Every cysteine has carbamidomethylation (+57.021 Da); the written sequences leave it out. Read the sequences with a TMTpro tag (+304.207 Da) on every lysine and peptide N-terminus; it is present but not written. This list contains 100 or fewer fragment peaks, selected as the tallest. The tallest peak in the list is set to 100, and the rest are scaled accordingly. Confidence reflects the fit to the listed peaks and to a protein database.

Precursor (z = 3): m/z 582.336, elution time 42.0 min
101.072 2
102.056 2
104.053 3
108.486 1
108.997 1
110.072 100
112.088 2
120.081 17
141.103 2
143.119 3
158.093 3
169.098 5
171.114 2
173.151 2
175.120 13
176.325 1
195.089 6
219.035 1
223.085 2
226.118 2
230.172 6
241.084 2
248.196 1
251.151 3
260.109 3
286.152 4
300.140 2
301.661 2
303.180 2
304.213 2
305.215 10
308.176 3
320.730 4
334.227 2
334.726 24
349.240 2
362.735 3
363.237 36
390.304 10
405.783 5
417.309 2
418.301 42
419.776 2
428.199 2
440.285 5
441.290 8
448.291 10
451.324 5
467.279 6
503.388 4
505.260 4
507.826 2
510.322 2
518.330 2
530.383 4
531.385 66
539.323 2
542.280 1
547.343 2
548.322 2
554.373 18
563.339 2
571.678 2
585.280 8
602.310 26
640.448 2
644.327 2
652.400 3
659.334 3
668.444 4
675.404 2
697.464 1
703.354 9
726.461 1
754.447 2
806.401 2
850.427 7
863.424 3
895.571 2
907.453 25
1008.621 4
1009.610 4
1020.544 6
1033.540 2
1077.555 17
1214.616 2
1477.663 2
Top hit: ILHGLGFTPAMQR
Match confidence: 0.99
Modified residues: only the fixed ones | Chemical formula: C73[13C]7H130N20[15N]2O19S | Calculated mass: 1743.9779 Da | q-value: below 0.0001 | From protein: ATP-binding cassette sub-family F member 2 (Abcf2, Q99LE6) | Organism: Mus musculus | Neutral mass: 1743.986 Da
Marked peaks: 101.072 imm. Q, 104.053 imm. M, 110.072 imm. H, 112.088 imm. R-17, 120.081 imm. F, 141.103 int(PA-28), 143.119 int(GL-28), 158.093 y1-17, 169.098 int(PA), 171.114 int(GL), 175.120 y1, 195.089 int(HG), 251.151 int(LH), 260.109 int(MQ), 286.152 y2-17, 300.140 int(PAM), 301.661 y5^2+, 303.180 y2, 305.215 whole tag, 308.176 int(LHG), 334.726 b3^2+, 363.237 b4^2+, 390.304 a1, 418.301 b1, 419.776 b5^2+, 428.199 int(PAMQ), 448.291 b6^2+, 503.388 a2, 505.260 y4, 531.385 b2, 563.339 b8-18^2+, 585.280 y5-17, 602.310 y5, 640.448 a3, 668.444 b3, 703.354 y6, 850.427 y7, 895.571 b6, 907.453 y8, 1020.544 y9, 1077.555 y10, 1214.616 y11

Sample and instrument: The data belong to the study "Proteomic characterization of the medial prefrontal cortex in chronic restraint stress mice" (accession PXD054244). Species: Mus musculus. Recorded for this sample: material: medial prefrontal cortex. For digestion, trypsin was used. Note that the instrument was Orbitrap Fusion Lumos.